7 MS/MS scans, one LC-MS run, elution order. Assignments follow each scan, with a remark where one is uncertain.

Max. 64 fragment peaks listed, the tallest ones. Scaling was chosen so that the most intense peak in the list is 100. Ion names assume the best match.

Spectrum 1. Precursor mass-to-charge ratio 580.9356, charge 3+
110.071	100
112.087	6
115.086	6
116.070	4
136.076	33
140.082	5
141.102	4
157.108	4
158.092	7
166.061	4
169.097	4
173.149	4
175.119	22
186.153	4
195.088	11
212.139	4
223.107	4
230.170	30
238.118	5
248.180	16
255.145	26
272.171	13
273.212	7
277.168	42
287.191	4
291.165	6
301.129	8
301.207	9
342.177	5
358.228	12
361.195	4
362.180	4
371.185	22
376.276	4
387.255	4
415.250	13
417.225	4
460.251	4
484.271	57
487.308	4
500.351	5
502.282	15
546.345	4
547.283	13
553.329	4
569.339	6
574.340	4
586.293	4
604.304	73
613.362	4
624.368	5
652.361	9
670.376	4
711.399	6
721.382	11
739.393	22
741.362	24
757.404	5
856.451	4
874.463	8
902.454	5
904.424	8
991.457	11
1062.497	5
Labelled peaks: y_1 175.119, y_2 272.171, y_4 460.251, y_5 547.283, y_6 604.304, y_7 741.362, y_7++ 371.185, y_8 904.424, y_9 991.457, y_10 1062.497, b_1 301.207, b_2 358.228, b_3 415.250, y_1-H2O 157.108, y_1-NH3 158.092, y_2-NH3 255.145, y_3-NH3 342.177, y_6-H2O 586.293, y_7-H2O++ 362.180, b_4-H3PO4 484.271, b_6-H3PO4 652.361, b_7-H3PO4 739.393, b_8-H3PO4 902.454, a_1 273.212, a_3 387.255, int PA-CO 141.102, int PA 169.097, int HG 195.088, int YH 301.129, imm(H) 110.071, imm(R-NH3) 112.087, imm(Y) 136.076, intact tag 230.170
Best hit: [TMT6plex]-AGGS[Phospho]PASYHGSTSPR (98%)
Modified residues: a TMT 6/10/11-plex tag on the N-terminus and phosphorylation on S4 | Elemental formula: C67[13C]4H111N21[15N]O27P | Backbone bonds with an ion: 12 of 14

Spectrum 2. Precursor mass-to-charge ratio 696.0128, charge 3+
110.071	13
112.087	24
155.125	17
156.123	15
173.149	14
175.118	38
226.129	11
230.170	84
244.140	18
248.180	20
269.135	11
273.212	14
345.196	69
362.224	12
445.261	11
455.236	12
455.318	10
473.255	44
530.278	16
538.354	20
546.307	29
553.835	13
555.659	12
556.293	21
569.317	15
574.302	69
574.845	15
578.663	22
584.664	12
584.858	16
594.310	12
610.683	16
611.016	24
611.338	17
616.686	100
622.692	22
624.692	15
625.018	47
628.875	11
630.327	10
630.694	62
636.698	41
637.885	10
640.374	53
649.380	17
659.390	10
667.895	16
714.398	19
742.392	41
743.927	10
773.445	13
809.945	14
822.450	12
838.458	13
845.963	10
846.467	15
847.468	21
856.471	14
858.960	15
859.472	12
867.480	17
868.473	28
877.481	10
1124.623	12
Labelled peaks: y_1 175.118, b_1 345.196, b_2 473.255, b_3 574.302, b_5 742.392, y_2-H3PO4 244.140, y_5-H3PO4 611.338, b_3-H2O 556.293, b_8-H3PO4++ 640.374, a_2 445.261, a_3 546.307, a_5 714.398, imm(R-NH3) 112.087, intact tag 230.170
Best hit: [TMT6plex]-DQTPAPK[TMT6plex]T[Phospho]PNRS[Phospho]R (98%)
Modified residues: a TMT 6/10/11-plex tag on the N-terminus, a TMT 6/10/11-plex tag on K7, phosphorylation on T8 and phosphorylation on S12 | Elemental formula: C76[13C]8H144N24[15N]2O31P2 | Backbone bonds with an ion: 5 of 12

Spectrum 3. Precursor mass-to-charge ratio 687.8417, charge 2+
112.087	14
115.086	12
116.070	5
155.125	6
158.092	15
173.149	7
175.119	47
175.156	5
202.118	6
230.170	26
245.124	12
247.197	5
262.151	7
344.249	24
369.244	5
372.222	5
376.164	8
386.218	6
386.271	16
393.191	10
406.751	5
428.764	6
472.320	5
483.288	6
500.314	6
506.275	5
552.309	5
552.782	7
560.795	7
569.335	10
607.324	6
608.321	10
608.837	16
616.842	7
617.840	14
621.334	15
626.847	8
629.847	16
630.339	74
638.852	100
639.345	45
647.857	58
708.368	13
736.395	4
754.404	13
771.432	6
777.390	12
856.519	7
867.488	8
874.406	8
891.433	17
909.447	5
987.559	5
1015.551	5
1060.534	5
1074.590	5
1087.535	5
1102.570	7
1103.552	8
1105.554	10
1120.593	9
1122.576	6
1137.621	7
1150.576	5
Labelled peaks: y_1 175.119, y_2 262.151, y_3 393.191, y_4 506.275, y_5 607.324, y_6 708.368, b_1 386.271, b_2 500.314, y_1-NH3 158.092, y_2-NH3 245.124, y_3-NH3 376.164, y_7-H3PO4 777.390, y_8-H3PO4 891.433, b_2-NH3 483.288, b_3-H3PO4 569.335, b_5-H3PO4 771.432, b_5-H3PO4++ 386.218, b_7-H3PO4 1015.551, a_2 472.320, prec-H3PO4++ 638.852, imm(R-NH3) 112.087, intact tag 230.170
Best hit: [TMT6plex]-RNS[Phospho]TTIMSR (95%)
Modified residues: a TMT 6/10/11-plex tag on the N-terminus and phosphorylation on S3 | Elemental formula: C49[13C]4H97N17[15N]O20PS | Backbone bonds with an ion: 8 of 8

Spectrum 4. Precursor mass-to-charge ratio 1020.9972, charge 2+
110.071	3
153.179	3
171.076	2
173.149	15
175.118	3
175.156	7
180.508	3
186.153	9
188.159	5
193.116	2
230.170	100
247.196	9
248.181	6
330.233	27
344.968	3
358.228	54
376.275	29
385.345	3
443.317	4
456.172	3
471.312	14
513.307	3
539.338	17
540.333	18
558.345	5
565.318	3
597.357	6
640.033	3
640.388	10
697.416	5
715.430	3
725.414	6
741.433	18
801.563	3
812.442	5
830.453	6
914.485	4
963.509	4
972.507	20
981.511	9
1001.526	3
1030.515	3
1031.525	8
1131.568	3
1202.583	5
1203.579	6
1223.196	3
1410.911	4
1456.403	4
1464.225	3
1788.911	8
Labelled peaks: y_1 376.275, y_2 539.338, y_3 640.388, y_4 741.433, y_7 1030.515, y_8 1131.568, b_1 358.228, b_2 471.312, b_3-H3PO4 540.333, b_4-H3PO4 597.357, b_5-H3PO4 725.414, b_6-H3PO4 812.442, b_10-H3PO4 1202.583, a_1 330.233, a_2 443.317, intact tag 230.170, b_10-H3PO4 iso1 1203.579
Best hit: [TMT6plex]-QLS[Phospho]GQSTSSDTTYK[TMT6plex] (65%); else [TMT6plex]-QLSGQS[Phospho]TSSDTTYK[TMT6plex] (20%); else [TMT6plex]-QLSGQST[Phospho]SSDTTYK[TMT6plex] (5%)

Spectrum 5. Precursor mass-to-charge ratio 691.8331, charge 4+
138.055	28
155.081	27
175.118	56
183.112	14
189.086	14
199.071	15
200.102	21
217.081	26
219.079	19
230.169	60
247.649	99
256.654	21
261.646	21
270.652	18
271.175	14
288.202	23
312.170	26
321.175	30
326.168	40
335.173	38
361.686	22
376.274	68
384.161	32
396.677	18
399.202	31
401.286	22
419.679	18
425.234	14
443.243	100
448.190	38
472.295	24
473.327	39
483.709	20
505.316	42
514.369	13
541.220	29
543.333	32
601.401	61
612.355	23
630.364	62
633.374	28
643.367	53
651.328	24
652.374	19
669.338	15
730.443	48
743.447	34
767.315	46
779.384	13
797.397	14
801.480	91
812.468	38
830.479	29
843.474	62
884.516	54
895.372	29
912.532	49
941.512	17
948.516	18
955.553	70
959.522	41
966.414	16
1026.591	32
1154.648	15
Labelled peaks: y_1 376.274, y_2 505.316, y_3 633.374, b_2 472.295, b_3 543.333, b_4 630.364, b_5 743.447, b_6 830.479, b_7 959.522, y_6-H3PO4 912.532, b_4-H2O 612.355, b_6-H2O 812.468, b_7-H2O 941.512, int AGA 200.102, intact tag 230.169
Best hit: [TMT6plex]-IEASLSEVS[Phospho]EAGASNPS[Phospho]LQEK[TMT6plex] (55%); else [TMT6plex]-IEASLSEVSEAGAS[Phospho]NPS[Phospho]LQEK[TMT6plex] (40%)

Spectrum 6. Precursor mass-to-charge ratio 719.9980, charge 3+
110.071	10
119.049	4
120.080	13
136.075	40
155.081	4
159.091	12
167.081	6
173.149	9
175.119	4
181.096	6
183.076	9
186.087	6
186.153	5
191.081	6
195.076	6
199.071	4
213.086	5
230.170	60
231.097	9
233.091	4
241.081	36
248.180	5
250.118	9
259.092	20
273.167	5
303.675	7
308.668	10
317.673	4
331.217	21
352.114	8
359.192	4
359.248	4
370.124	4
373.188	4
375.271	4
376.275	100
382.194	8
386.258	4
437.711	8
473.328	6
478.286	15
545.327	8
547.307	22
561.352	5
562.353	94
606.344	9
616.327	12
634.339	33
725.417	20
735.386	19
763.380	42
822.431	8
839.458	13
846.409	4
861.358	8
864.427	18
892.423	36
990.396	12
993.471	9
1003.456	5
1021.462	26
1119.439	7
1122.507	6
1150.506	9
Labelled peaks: y_1 376.275, y_2 562.353, y_3 725.417, y_4 839.458, b_1 331.217, b_2 478.286, b_5 861.358, b_6 990.396, b_7 1119.439, y_1-NH3 359.248, y_2-NH3 545.327, y_2-NH3++ 273.167, y_4-NH3 822.431, b_3-H3PO4 547.307, b_4-H3PO4 634.339, b_5-H3PO4 763.380, b_6-H3PO4 892.423, b_7-H3PO4 1021.462, b_8-H3PO4 1150.506, int AN 186.087, int EE-CO 231.097, int EE-H2O 241.081, int EE 259.092, imm(F) 120.080, imm(Y) 136.075, imm(W) 159.091, intact tag 230.170
Best hit: [TMT6plex]-TFS[Phospho]SEEEEANYWK[TMT6plex] (75%); else [TMT6plex]-TFSS[Phospho]EEEEANYWK[TMT6plex] (20%)

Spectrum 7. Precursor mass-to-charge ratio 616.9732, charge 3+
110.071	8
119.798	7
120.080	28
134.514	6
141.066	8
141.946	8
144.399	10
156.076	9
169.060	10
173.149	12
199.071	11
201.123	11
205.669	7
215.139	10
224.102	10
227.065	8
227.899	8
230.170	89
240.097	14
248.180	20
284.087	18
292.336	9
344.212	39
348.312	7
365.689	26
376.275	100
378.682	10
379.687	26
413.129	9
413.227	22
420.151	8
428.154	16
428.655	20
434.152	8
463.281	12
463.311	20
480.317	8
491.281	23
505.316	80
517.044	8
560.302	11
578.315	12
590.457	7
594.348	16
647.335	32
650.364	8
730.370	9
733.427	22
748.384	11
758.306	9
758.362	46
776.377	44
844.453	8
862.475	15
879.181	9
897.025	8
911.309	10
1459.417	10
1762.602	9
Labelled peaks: y_1 376.275, y_2 505.316, y_4 733.427, y_5 862.475, b_1 344.212, b_2 491.281, b_3 578.315, y_5-H2O 844.453, b_3-H2O 560.302, b_4-H3PO4 647.335, b_5-H3PO4 776.377, a_2 463.281, imm(F) 120.080, intact tag 230.170
Best hit: [TMT6plex]-NFSS[Phospho]EIEDLEK[TMT6plex] (95%)
Modified residues: a TMT 6/10/11-plex tag on the N-terminus, phosphorylation on S4 and a TMT 6/10/11-plex tag on K11 | Elemental formula: C72[13C]8H128N15[15N]2O30P | Backbone bonds with an ion: 7 of 10

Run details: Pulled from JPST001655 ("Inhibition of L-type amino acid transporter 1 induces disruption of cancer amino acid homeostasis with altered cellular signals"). Material from Homo sapiens was analysed. Sample details: material: biliary tract cancer cells; strain: KKU-100; time: 15 min; extract: Fe(III)-IMAC phosphopeptide enrichment. The enzyme used for digestion was trypsin. Note that the instrument was Q Exactive.